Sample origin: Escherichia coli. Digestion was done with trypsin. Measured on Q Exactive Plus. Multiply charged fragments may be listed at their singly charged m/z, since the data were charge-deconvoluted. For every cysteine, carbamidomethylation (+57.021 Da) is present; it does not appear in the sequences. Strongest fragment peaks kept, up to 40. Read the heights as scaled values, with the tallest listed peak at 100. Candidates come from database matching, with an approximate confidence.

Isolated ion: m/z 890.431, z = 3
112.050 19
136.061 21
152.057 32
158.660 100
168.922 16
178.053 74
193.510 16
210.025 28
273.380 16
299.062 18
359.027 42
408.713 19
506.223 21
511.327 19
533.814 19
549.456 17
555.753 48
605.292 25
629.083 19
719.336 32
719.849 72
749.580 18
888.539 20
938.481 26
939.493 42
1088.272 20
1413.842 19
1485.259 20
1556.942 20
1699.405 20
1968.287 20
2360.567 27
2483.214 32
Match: (-17.03)-QSGGRGQYGHVVIDMYPLEPGSNPK - about even
Precursor neutral mass: 2668.271 Da
Fragment assignments: b11^2+ = 555.75, b14^2+ = 719.34, y9 = 938.48, b12^2+ = 605.29, b10^2+ = 506.22